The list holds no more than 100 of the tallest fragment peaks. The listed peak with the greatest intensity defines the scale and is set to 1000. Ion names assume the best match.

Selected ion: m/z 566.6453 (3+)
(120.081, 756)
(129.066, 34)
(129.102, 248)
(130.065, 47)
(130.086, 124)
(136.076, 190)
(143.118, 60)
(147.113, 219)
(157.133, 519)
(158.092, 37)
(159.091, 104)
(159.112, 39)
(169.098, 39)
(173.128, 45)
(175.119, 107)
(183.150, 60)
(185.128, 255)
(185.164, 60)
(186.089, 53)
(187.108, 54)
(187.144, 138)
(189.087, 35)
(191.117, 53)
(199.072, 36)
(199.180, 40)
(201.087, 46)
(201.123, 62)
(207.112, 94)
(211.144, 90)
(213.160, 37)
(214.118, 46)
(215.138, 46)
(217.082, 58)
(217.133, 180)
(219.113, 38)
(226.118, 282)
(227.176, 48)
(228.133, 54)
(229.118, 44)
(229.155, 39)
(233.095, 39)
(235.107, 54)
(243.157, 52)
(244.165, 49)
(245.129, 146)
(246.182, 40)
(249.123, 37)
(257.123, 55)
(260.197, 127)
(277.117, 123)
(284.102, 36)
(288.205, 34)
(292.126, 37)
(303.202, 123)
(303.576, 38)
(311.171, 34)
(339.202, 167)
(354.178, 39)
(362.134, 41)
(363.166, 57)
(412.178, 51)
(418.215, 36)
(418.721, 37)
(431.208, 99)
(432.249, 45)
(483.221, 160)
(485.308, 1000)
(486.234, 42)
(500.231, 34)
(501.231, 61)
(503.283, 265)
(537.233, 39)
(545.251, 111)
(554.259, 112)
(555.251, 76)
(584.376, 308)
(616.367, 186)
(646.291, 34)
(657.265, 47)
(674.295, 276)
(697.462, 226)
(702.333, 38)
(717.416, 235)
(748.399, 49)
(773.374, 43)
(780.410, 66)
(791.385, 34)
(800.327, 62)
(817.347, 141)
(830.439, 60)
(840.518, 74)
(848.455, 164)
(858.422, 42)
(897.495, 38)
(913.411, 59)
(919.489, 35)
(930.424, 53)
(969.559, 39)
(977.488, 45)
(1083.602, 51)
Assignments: 147.113 y1, 260.197 y2, 485.308 y4, 243.157 y4(2+), 584.376 y5, 697.462 y6, 840.518 y7, 969.559 y8, 1083.602 y9, 185.128 b2, 129.102 y1-H2O, 130.086 y1-NH3, 748.399 y12-H2O(2+), 157.133 a2, 339.202 internal PQI, 431.208 internal PFW, 500.231 internal NEE(me)I, 545.251 internal PFWN, 674.295 internal PFWNE, 817.347 internal PFWNEE(me), 120.081 immonium F, 159.091 immonium W
Potential peptides:
#1 ALPFWNEE(me)IVPQIK (confidence 0.90)
Error: -2.8 ppm
Backbone bonds with an ion: 9 of 13
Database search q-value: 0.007
Protein: Phosphoglycerate mutase 1 (PGAM1, Q3SZ62)
Location: 163-176
Species: Bos taurus
Neutral mass: 1696.914 Da

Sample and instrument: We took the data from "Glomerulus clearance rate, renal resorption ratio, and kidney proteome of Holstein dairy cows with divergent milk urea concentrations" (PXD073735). The biological material was derived from Bos taurus. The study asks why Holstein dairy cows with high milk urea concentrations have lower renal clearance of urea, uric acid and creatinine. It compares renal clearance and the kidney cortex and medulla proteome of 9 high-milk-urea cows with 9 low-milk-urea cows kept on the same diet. Sample conditions: strain: German Holstein; material: kidney cortex and medulla; medium: total mixed ration, 15% crude protein. The digest was prepared with trypsin. Instrument of acquisition: Q Exactive HF.